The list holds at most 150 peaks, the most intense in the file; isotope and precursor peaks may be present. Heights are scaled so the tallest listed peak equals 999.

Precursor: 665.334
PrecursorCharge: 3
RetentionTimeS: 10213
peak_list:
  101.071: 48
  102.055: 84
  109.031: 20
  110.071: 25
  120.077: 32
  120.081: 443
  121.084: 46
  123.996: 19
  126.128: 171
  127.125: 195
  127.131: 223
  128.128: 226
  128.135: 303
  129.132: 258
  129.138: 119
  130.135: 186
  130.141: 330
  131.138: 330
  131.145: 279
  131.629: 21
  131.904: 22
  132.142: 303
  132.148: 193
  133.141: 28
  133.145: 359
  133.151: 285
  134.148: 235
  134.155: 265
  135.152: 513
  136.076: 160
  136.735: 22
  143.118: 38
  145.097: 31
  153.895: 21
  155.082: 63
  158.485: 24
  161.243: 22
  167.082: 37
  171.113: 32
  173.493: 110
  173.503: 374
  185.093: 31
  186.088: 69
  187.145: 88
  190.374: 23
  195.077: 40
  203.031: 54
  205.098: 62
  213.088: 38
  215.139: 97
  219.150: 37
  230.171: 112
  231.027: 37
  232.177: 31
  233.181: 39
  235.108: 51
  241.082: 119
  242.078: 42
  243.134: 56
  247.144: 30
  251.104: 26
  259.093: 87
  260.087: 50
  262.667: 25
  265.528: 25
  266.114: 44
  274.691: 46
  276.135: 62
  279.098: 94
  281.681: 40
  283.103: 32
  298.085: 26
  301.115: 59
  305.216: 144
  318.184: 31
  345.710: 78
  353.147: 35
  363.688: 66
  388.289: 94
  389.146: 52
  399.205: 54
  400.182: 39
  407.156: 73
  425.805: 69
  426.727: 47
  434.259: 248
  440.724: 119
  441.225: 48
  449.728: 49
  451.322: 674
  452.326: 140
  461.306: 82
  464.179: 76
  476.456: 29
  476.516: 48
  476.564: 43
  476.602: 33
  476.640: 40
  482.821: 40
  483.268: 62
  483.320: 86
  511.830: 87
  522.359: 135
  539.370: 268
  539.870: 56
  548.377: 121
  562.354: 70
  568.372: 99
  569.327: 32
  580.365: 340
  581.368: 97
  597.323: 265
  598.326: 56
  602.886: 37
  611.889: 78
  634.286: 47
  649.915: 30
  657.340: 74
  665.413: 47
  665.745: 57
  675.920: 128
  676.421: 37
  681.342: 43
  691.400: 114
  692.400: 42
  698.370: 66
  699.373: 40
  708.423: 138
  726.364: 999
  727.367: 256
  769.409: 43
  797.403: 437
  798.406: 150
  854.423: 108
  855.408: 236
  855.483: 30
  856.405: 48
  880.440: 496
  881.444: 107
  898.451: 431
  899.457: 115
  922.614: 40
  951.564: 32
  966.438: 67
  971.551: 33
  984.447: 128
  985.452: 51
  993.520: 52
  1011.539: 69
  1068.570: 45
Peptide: YDGQVAVFGSDFQEK(tmtpro) 98%
Chemical formula: C84[13C]7H133N19[15N]2O29; Monoisotopic mass: 1992.9754 Da; Intensity explained: 46%; Protein match: Ubiquitin-like modifier-activating enzyme 1 (Uba1, Q02053); Measured neutral mass: 1992.980 Da
Identified fragments:
| m/z | ion |
|---|---|
| 451.322 | y1 |
| 580.365 | y2 |
| 708.423 | y3 |
| 279.098 | b2 |
| 464.179 | b4 |
| 634.286 | b6 |
| 562.354 | y2-H2O |
| 281.681 | y2-H2O²⁺ |
| 691.400 | y3-NH3 |
| 345.710 | y3-H2O²⁺ |
| 251.104 | a2 |
| 242.078 | internal GSD-H2O |
| 260.087 | internal GSD |
| 301.115 | internal DGQ |
| 318.184 | internal AVF |
| 400.182 | internal DGQV |
| 407.156 | internal FGSD |
| 101.071 | imm(Q) |
| 102.055 | imm(E) |
| 120.081 | imm(F) |
| 136.076 | imm(Y) |
| 305.216 | whole tag |
| 126.128 | reporter |
| 127.125 | reporter |
| 127.131 | reporter |
| 128.128 | reporter |
| 128.135 | reporter |
| 129.132 | reporter |
| 129.138 | reporter |
| 130.135 | reporter |
| 130.141 | reporter |
| 131.138 | reporter |
| 131.145 | reporter |
| 132.142 | reporter |
| 132.148 | reporter |
| 133.141 | reporter |
| 133.145 | reporter |
| 133.151 | reporter |
| 134.148 | reporter |
| 134.155 | reporter |
| 135.152 | reporter |
| 121.084 | imm(F) iso1 |
| 452.326 | y1 iso1 |
| 581.368 | y2 iso1 |
| 692.400 | y3-NH3 iso1 |

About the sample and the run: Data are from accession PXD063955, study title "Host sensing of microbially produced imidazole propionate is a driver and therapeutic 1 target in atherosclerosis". The sample was taken from Mus musculus. Digestion: trypsin. How were the spectra acquired? On Orbitrap Fusion, using HCD.